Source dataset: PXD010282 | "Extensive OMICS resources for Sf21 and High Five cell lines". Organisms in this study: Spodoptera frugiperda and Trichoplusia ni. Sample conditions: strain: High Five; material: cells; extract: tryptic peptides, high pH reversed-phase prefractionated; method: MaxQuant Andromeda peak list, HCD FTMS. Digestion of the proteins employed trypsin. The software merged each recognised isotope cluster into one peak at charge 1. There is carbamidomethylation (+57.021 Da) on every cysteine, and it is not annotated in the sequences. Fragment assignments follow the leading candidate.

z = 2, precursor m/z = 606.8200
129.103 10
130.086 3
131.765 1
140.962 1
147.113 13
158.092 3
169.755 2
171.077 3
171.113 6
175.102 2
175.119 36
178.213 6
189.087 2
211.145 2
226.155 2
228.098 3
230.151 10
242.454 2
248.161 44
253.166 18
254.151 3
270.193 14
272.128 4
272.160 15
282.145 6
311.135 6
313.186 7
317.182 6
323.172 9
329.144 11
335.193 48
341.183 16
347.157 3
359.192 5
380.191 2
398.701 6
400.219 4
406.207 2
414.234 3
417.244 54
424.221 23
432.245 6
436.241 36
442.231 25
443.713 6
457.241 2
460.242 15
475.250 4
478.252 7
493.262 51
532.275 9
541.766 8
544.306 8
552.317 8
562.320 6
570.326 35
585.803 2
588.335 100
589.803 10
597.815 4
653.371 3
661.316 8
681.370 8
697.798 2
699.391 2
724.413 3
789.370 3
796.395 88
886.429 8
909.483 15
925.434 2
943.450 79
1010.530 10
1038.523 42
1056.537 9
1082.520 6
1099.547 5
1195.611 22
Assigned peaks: 175.119 y1 +R; 417.244 y3 +IE; 532.275 y4 +D; 661.316 y5 +E; 789.370 y6 +Q; 886.429 y7 +P; 443.713 y7++; 943.450 y8 +G; 1099.547 y9 +R; 270.193 b2 +LR; 552.317 b5 +GPQ; 681.370 b6 +E; 341.183 b6++; 796.395 b7 +D; 398.701 b7++; 909.483 b8 +I; 1038.523 b9 +E; 158.092 y1-NH3; 400.219 y3-NH3; 925.434 y8-H2O; 1082.520 y9-NH3; 541.766 y9-NH3++; 253.166 b2-NH3; 653.371 a6; 1010.530 a9; 597.815 prec-H2O++
Sequences that fit:
- LRGPQEDIER: almost certain
Mods: none | Molecular formula: C50H85N17O18 | Monoisotopic mass: 1211.6258 Da | Share of listed intensity explained: 43% | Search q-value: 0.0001